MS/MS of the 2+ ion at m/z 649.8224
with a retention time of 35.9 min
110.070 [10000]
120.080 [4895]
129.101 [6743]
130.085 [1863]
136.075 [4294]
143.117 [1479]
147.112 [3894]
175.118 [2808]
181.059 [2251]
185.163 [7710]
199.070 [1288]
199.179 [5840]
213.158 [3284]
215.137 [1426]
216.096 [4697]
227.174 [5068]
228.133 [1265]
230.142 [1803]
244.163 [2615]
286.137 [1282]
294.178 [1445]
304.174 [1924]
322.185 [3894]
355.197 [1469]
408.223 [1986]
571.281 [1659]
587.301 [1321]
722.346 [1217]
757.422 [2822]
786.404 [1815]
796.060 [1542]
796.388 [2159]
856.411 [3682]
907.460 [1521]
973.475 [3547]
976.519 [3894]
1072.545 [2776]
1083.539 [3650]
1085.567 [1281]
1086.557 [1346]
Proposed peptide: SQGGIGDLYNFK - 99%
Mods: none
Formula: C58H87N15O19
Calculated monoisotopic mass: 1297.6303 Da
Mass error: -0.0 ppm
Matched intensity: 36%
Bonds covered: 6 of 11
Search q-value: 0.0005
Neutral mass: 1297.630 Da
Termini: one end was not made by the enzyme
Order not shown by the fragments: S1-Q2, G3-I5, G6-L8
Assigned peaks:
- 129.101: y1-H2O
- 120.080: Imm-F
- 216.096: b2
- 136.075: Imm-Y
- 147.112: y1
- 856.411: y7
- 1083.539: y10
- 408.223: y3
- 130.085: y1-NH3
- 571.281: y4
- 294.178: y2
- 199.070: b2-NH3
- 286.137: internal IGD
- 228.133: internal GGI

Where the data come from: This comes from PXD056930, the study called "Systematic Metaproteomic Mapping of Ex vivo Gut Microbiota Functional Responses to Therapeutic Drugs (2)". Sample conditions: organism: human gut metagenome; material: feces (ex vivo cultured gut microbiota). The enzyme used for digestion was trypsin. Fragmentation was carried out by HCD, with Orbitrap Exploris 480 as the instrument.